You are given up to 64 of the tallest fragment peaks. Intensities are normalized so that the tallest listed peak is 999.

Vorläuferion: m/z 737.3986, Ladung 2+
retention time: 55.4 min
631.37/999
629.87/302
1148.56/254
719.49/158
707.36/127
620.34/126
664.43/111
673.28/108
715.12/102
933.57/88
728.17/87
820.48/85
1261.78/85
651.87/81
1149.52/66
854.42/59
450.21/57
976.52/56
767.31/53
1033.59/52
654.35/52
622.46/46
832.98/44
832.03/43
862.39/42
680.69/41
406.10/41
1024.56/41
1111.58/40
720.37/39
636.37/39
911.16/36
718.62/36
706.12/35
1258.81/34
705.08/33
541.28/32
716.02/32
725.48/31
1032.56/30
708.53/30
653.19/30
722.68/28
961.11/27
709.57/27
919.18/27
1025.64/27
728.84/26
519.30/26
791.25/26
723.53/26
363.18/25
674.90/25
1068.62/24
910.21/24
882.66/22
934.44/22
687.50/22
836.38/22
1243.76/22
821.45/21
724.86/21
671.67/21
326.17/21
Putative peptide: GASPEVILSAVSSEK, 90%
Modified residues: none
Molecular formula: C63H108N16O24
Cleavages seen: 9 of 14
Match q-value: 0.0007
Protein's organism: Butyrivibrio fibrisolvens
Precursor neutral mass: 1472.783 Da
Assignments:
mz,ion
363.18,y3
450.21,y4
541.28,b6
620.34,y6
629.87,y12 2+
636.37,b7-H2O
654.35,b7
664.43,y13-H2O 2+
673.28,y13 2+
707.36,y7
708.53,y7 iso1
728.17,p-H2O 2+
820.48,y8
821.45,y8 iso1
836.38,b9-H2O
854.42,b9
933.57,y9
934.44,y9 iso1
1024.56,b11
1025.64,b11 iso1
1032.56,y10
1111.58,b12
1258.81,y12

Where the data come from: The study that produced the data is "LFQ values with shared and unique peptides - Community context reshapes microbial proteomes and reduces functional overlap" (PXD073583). Experimental condition: medium: YCFA medium. Proteins were cut into peptides with trypsin. Fragmentation was done with CID. Expect fragment mass errors of up to 0.5 m/z.